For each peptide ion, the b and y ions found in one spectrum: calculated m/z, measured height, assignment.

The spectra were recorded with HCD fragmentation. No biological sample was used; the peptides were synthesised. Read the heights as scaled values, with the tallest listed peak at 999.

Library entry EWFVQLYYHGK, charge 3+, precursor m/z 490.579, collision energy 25
mass=147.113;height=24 = y1
mass=171.100;height=12 = y3^2
mass=204.134;height=90 = y2
mass=252.632;height=22 = y4^2
mass=316.129;height=61 = b2
mass=334.164;height=171 = y5^2
mass=390.706;height=147 = y6^2
mass=454.735;height=461 = y7^2
mass=463.198;height=24 = b3
mass=504.257;height=814 = y4
mass=504.269;height=814 = y8^2
mass=562.266;height=19 = b4
mass=577.803;height=999 = y9^2
mass=667.320;height=469 = y5
mass=670.843;height=45 = y10^2
mass=780.404;height=499 = y6
mass=908.462;height=289 = y7
mass=1007.531;height=19 = y8

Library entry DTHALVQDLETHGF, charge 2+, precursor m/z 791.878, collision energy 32
mass=166.086;height=175 = y1
mass=223.108;height=36 = y2
mass=354.141;height=760 = b3
mass=360.167;height=601 = y3
mass=425.178;height=999 = b4
mass=440.712;height=36 = b8^2
mass=461.214;height=306 = y4
mass=538.262;height=603 = b5
mass=590.257;height=124 = y5
mass=637.330;height=289 = b6
mass=680.828;height=43 = b12^2
mass=683.841;height=287 = y12^2
mass=703.341;height=167 = y6
mass=709.339;height=120 = b13^2
mass=734.365;height=109 = y13^2
mass=765.389;height=88 = b7
mass=818.368;height=125 = y7
mass=880.416;height=183 = b8
mass=946.427;height=175 = y8
mass=993.500;height=127 = b9
mass=1045.495;height=349 = y9
mass=1122.543;height=98 = b10
mass=1158.579;height=282 = y10
mass=1223.590;height=74 = b11
mass=1229.616;height=231 = y11

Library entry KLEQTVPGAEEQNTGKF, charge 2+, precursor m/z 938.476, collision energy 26
mass=242.186;height=32 = b2
mass=294.181;height=47 = y2
mass=351.203;height=75 = y3
mass=371.229;height=80 = b3
mass=452.250;height=55 = y4
mass=499.287;height=50 = b4
mass=566.293;height=53 = y5
mass=589.278;height=11 = y11^2
mass=600.335;height=84 = b5
mass=694.352;height=57 = y6
mass=699.404;height=999 = b6
mass=753.365;height=6 = y14^2
mass=763.378;height=32 = b14^2
mass=791.889;height=10 = b15^2
mass=796.456;height=26 = b7
mass=817.886;height=17 = y15^2
mass=823.394;height=44 = y7
mass=853.478;height=12 = b8
mass=855.936;height=72 = b16^2
mass=874.429;height=12 = y16^2
mass=924.515;height=49 = b9
mass=952.437;height=39 = y8
mass=1023.474;height=18 = y9
mass=1053.557;height=43 = b10
mass=1080.496;height=38 = y10
mass=1177.548;height=883 = y11
mass=1182.600;height=23 = b11
mass=1276.617;height=52 = y12
mass=1310.659;height=16 = b12
mass=1377.664;height=26 = y13
mass=1424.702;height=13 = b13
mass=1505.723;height=10 = y14

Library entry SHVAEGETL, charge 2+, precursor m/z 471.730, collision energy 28
mass=132.102;height=738 = y1
mass=225.098;height=512 = b2
mass=233.150;height=797 = y2
mass=291.138;height=12 = b6^2
mass=324.167;height=534 = b3
mass=355.659;height=29 = b7^2
mass=395.204;height=264 = b4
mass=406.183;height=107 = b8^2
mass=419.214;height=47 = y4
mass=524.246;height=380 = b5
mass=581.268;height=300 = b6
mass=710.310;height=999 = b7
mass=811.358;height=428 = b8

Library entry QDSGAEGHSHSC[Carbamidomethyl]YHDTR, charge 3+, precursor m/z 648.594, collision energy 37
mass=175.119;height=119 = y1
mass=244.093;height=85 = b2
mass=264.630;height=25 = y4^2
mass=276.167;height=999 = y2
mass=391.194;height=79 = y3
mass=528.253;height=85 = y4
mass=538.222;height=91 = y8^2
mass=581.738;height=110 = y9^2
mass=627.234;height=69 = b12^2
mass=650.268;height=37 = y10^2
mass=678.779;height=132 = y11^2
mass=691.316;height=110 = y5
mass=743.300;height=38 = y12^2
mass=807.329;height=42 = y14^2
mass=850.845;height=116 = y15^2
mass=851.346;height=215 = y6
mass=908.359;height=29 = y16^2
mass=938.378;height=292 = y7
mass=1075.437;height=203 = y8
mass=1162.469;height=185 = y9

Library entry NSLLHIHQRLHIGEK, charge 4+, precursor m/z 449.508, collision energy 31
mass=147.113;height=204 = y1
mass=202.082;height=87 = b2
mass=223.634;height=21 = y4^2
mass=276.155;height=44 = y2
mass=315.166;height=45 = b3
mass=333.177;height=217 = y3
mass=373.212;height=86 = y9^3
mass=410.907;height=95 = y10^3
mass=428.250;height=19 = b4
mass=446.261;height=114 = y4
mass=450.590;height=49 = b11^3
mass=456.593;height=999 = y11^3
mass=488.285;height=47 = b12^3
mass=490.785;height=184 = y8^2
mass=494.288;height=807 = y12^3
mass=531.983;height=217 = y13^3
mass=550.306;height=72 = b14^3
mass=550.310;height=72 = b9^2
mass=559.315;height=515 = y9^2
mass=560.993;height=323 = y14^3
mass=565.309;height=25 = b5
mass=583.320;height=34 = y5
mass=606.852;height=38 = b10^2
mass=615.857;height=587 = y10^2
mass=675.381;height=54 = b11^2
mass=684.386;height=471 = y11^2
mass=696.404;height=23 = y6
mass=740.928;height=170 = y12^2
mass=852.505;height=21 = y7
mass=980.564;height=46 = y8
mass=1117.623;height=52 = y9

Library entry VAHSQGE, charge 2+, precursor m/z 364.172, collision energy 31
mass=148.060;height=999 = y1
mass=171.113;height=50 = b2
mass=205.082;height=486 = y2
mass=262.135;height=23 = b5^2
mass=290.646;height=10 = b6^2
mass=308.172;height=683 = b3
mass=395.204;height=265 = b4
mass=420.173;height=48 = y4
mass=523.262;height=118 = b5
mass=557.231;height=78 = y5
mass=580.284;height=264 = b6
mass=628.269;height=161 = y6

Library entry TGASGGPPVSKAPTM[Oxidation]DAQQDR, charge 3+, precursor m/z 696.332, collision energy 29
mass=159.076;height=277 = b2
mass=230.114;height=176 = b3
mass=317.146;height=141 = b4
mass=431.188;height=121 = b6
mass=539.235;height=110 = y9^2
mass=682.317;height=174 = y12^2
mass=780.378;height=410 = y14^2
mass=828.904;height=999 = y15^2
mass=857.415;height=469 = y16^2
mass=885.926;height=604 = y17^2
mass=929.442;height=556 = y18^2
mass=964.960;height=113 = y19^2
mass=1077.463;height=122 = y9

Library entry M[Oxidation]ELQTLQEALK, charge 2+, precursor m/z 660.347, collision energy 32
mass=147.113;height=254 = y1
mass=260.197;height=175 = y2
mass=277.085;height=999 = b2
mass=331.234;height=210 = y3
mass=390.169;height=859 = b3
mass=460.277;height=246 = y4
mass=465.766;height=12 = y8^2
mass=518.228;height=85 = b4
mass=522.308;height=11 = y9^2
mass=588.335;height=313 = y5
mass=619.276;height=41 = b5
mass=701.419;height=321 = y6
mass=732.360;height=29 = b6
mass=802.467;height=749 = y7
mass=860.418;height=16 = b7
mass=930.525;height=626 = y8
mass=1043.609;height=484 = y9
mass=1060.498;height=12 = b9
mass=1172.652;height=85 = y10

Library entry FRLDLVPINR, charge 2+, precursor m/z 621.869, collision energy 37
mass=175.119;height=686 = y1
mass=289.162;height=83 = y2
mass=304.177;height=262 = b2
mass=402.246;height=25 = y3
mass=417.261;height=35 = b3
mass=421.250;height=44 = b7^2
mass=499.299;height=843 = y4
mass=532.288;height=864 = b4
mass=548.335;height=93 = y9^2
mass=598.367;height=319 = y5
mass=645.372;height=514 = b5
mass=711.451;height=984 = y6
mass=744.440;height=999 = b6
mass=826.478;height=482 = y7
mass=841.493;height=42 = b7
mass=939.562;height=802 = y8
mass=954.577;height=139 = b8
mass=1068.620;height=228 = b9

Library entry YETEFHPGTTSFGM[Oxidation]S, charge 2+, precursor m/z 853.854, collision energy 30
mass=106.050;height=17 = y1
mass=253.085;height=870 = y2
mass=293.113;height=999 = b2
mass=310.107;height=680 = y3
mass=394.161;height=224 = b3
mass=457.175;height=267 = y4
mass=523.203;height=129 = b4
mass=544.207;height=114 = y5
mass=582.254;height=63 = b10^2
mass=625.770;height=25 = b11^2
mass=645.255;height=103 = y6
mass=670.272;height=111 = b5
mass=699.304;height=33 = b12^2
mass=727.815;height=139 = b13^2
mass=801.332;height=32 = b14^2
mass=807.331;height=984 = b6
mass=900.377;height=588 = y9
mass=904.384;height=36 = b7
mass=961.405;height=78 = b8
mass=1037.436;height=129 = y10
mass=1062.453;height=130 = b9
mass=1163.500;height=244 = b10
mass=1184.504;height=131 = y11
mass=1250.532;height=322 = b11
mass=1313.547;height=95 = y12
mass=1397.601;height=370 = b12
mass=1414.594;height=302 = y13
mass=1454.622;height=488 = b13

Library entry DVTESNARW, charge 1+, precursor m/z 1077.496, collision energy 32
mass=215.103;height=77 = b2
mass=316.150;height=85 = b3
mass=361.198;height=50 = y2
mass=432.235;height=91 = y3
mass=445.193;height=48 = b4
mass=532.225;height=58 = b5
mass=546.278;height=45 = y4
mass=633.310;height=486 = y5
mass=646.268;height=31 = b6
mass=717.305;height=138 = b7
mass=762.353;height=53 = y6
mass=863.401;height=38 = y7
mass=873.406;height=330 = b8
mass=962.469;height=999 = y8

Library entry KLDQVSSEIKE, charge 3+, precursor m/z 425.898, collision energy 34
mass=148.060;height=951 = y1
mass=242.186;height=371 = b2
mass=243.140;height=58 = b4^2
mass=276.155;height=999 = y2
mass=303.161;height=33 = y5^2
mass=336.190;height=101 = b6^2
mass=357.213;height=163 = b3
mass=389.239;height=368 = y3
mass=485.272;height=604 = b4
mass=518.282;height=114 = y4
mass=584.340;height=220 = b5
mass=605.314;height=351 = y5
mass=671.372;height=19 = b6
mass=692.346;height=270 = y6